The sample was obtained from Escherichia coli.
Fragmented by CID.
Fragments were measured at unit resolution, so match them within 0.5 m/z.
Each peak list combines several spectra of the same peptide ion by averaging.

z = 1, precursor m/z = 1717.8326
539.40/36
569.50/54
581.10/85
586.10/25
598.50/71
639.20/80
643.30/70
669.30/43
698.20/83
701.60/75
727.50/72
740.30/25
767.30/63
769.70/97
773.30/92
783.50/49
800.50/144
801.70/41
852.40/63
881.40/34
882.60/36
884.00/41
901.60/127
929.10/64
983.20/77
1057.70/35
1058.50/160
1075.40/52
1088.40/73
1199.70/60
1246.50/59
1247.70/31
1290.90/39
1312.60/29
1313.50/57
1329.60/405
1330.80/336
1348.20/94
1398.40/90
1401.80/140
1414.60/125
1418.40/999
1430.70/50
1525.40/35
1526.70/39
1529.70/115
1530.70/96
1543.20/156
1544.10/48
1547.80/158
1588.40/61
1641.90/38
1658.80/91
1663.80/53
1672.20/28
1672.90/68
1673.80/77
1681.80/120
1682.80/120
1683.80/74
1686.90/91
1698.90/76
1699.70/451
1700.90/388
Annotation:
773.30,y7-NH3
800.50,b8
1329.60,y12-H2O
1414.60,b14
1418.40,y13
1529.70,y14-H2O
1530.70,y14-H2O isotope
1547.80,y14
1699.70,prec-H2O
Peptide candidates:
#1 LGEAMQAVQFGNPAER (confidence 99%)
Mods: none; Elemental formula: C73H116N22O24S; Backbone bonds with an ion: 4 of 15; Organism: Escherichia coli; Order not fixed by the main ion series: L1-G2, A4-V8, Q9-A14, E15-R16